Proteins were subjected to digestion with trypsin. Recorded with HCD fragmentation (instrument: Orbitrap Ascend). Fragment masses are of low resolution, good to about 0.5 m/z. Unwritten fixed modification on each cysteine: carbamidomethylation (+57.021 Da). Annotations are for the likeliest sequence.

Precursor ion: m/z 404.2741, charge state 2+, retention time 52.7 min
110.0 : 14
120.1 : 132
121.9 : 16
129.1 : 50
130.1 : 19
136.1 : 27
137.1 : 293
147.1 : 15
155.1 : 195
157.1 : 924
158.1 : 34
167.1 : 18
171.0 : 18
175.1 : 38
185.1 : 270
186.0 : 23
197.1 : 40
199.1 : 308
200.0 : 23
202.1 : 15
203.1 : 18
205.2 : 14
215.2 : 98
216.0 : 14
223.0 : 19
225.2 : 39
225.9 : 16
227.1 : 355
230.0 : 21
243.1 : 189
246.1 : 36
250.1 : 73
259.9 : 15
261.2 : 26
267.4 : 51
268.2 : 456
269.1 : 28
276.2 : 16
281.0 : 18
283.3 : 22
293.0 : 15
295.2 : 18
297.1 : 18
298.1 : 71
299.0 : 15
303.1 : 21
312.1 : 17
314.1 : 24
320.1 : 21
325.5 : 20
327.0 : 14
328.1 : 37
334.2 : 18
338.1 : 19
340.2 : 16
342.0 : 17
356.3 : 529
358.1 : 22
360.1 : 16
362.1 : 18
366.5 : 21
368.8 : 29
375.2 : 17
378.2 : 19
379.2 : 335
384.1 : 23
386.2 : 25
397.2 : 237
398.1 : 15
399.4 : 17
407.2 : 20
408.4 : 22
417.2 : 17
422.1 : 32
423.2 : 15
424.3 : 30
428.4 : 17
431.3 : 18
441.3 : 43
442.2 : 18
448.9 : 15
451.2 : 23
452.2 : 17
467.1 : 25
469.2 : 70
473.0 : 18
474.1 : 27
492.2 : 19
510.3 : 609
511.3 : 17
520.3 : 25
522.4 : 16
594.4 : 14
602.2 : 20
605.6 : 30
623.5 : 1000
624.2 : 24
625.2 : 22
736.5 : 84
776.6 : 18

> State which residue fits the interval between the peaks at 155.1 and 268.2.
The interval measures 113.1 and matches leucine or isoleucine (L/I), residue mass 113.1.

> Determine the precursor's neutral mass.
Multiplying (m/z − 1.00728) by 2 gives a neutral mass of 806.534 Da.

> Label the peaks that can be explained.
155.1 -> y1 +K[Label:13C(6)15N(2)], 268.2 -> y2 +L, 397.2 -> y3 +E, 510.3 -> y4 +L, 623.5 -> y5 +L, 736.5 -> y6 +L, 185.1 -> b2 +AL, 298.1 -> b3 +L, 137.1 -> y1-H2O, 250.1 -> y2-H2O, 379.2 -> y3-H2O, 157.1 -> a2, 398.1 -> y3 iso1, 511.3 -> y4 iso1

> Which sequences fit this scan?
1. ALLLELK[Label:13C(6)15N(2)], 99%

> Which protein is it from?
Ubiquitin-conjugating enzyme E2 R1 (CDC34, P49427), residues 12 to 18.

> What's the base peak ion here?
Ion y5 is the peak at m/z 623.5: the last 5 residues (LLELK), charge 1+.